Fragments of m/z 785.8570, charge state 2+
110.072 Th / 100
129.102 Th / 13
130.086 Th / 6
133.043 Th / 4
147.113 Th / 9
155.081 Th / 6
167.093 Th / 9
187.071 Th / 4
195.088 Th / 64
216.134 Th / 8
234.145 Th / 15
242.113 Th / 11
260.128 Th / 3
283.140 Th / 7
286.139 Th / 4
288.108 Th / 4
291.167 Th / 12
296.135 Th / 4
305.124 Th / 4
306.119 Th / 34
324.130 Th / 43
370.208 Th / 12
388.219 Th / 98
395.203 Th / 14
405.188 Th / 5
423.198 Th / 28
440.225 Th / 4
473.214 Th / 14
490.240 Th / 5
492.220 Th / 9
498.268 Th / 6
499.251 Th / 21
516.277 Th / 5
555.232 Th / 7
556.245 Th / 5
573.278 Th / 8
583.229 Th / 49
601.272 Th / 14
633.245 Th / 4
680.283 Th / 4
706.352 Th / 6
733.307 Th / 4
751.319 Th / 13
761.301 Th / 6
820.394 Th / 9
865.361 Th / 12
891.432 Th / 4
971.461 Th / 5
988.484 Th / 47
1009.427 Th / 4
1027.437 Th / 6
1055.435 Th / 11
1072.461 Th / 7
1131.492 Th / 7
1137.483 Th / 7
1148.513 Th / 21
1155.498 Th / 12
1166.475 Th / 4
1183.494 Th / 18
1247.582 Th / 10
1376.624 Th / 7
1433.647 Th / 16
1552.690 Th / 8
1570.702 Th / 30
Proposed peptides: {"HGEVC[Carbamidomethyl]PANW[Trp->Kynurenin]QPGSK": 0.90}
Modifications: carbamidomethylation on C5 and oxidation to kynurenine on W9
Molecular formula: C66H99N21O22S
Theoretical neutral mass: 1569.6994 Da
Cleavages seen: 13 of 13
Precursor neutral mass: 1569.699 Da
Order not shown by the fragments: none
Peak labels: immonium H at 110.072, y1-H2O at 129.102, y1-NH3 at 130.086, immonium C(cam) at 133.043, y1 at 147.113, internal PG at 155.081, a2 at 167.093, internal GE at 187.071, b2 at 195.088, y2-H2O at 216.134, y2 at 234.145, internal PGS at 242.113, internal PAN at 283.140, internal GEV at 286.139, y3 at 291.167, a3 at 296.135, internal NW[Trp->Kynurenin] at 305.124, b3-H2O at 306.119, b3 at 324.130, y4-H2O at 370.208, y4 at 388.219, a4 at 395.203, b4-H2O at 405.188, b4 at 423.198, internal PANW[Trp->Kynurenin] at 473.214, y5-H2O at 498.268, y5-NH3 at 499.251, y5 at 516.277, a5 at 555.232, b5 at 583.229, internal PANW[Trp->Kynurenin]Q at 601.272, b6 at 680.283, y6 at 706.352, b7-H2O at 733.307, b7 at 751.319, y7 at 820.394, b8 at 865.361, y8 at 891.432, y9-NH3 at 971.461, y9 at 988.484, a9 at 1027.437, b9 at 1055.435, y10-NH3 at 1131.492, y10 at 1148.513, a10 at 1155.498, b10-NH3 at 1166.475, b10 at 1183.494, y11 at 1247.582, y12 at 1376.624, y13 at 1433.647, prec at 1570.702

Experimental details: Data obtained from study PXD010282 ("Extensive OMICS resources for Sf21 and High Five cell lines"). Organisms in this study: Spodoptera frugiperda and Trichoplusia ni. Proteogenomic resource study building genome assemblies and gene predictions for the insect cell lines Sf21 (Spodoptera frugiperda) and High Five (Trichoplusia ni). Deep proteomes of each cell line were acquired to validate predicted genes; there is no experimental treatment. Recorded for this sample: strain: Sf21; material: cells; extract: tryptic peptides, high pH reversed-phase prefractionated; method: MaxQuant Andromeda peak list, HCD FTMS. Digestion enzyme: trypsin. Fragments with a clear isotope pattern were recalculated as singly charged ions.